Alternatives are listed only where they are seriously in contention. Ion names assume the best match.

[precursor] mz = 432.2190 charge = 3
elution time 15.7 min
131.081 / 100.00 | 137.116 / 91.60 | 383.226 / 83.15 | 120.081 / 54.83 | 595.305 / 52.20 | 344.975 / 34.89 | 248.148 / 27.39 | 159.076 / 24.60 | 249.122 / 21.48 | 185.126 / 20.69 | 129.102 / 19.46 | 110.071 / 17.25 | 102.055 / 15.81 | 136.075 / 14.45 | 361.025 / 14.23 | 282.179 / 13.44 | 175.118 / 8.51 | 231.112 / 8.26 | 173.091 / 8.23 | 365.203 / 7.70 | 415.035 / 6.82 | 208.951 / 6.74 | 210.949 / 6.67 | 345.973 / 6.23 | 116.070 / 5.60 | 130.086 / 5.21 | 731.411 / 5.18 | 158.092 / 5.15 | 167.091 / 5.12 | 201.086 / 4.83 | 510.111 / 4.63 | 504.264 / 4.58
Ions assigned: 185.126: y1 +R[Label:13C(6)15N(4)], 383.226: y3 +PT, 595.305: y5 +PD, 731.411: y6 +K[Label:13C(6)15N(2)], 504.264: y8^2+ +FE, 159.076: b2 +SA, 131.081: a2, 173.091: int AE-CO, 201.086: int AE, 102.055: immonium E, 120.081: immonium F
Call: SAEFEK[Label:13C(6)15N(2)]PDPTR[Label:13C(6)15N(4)]
Probability: 99%
Formula: C43[13C]12H85N9[15N]6O20
Theoretical neutral mass: 1293.6320 Da
Error: +2.4 ppm
Matched intensity: 53%
Bond coverage: 6 of 10
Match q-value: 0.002
Organism: Homo sapiens
Neutral mass: 1293.635 Da

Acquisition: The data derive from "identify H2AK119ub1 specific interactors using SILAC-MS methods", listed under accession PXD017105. The sample is from Homo sapiens. Recorded for this sample: strain: HEK293T; material: nuclear extract pull-down; extract: mononucleosome pull-down, in-gel digest; bait: H2AK119ub1 mononucleosome and unmodified H2A mononucleosome mixed. Digestion protease: trypsin. Instrument: Q Exactive, HCD.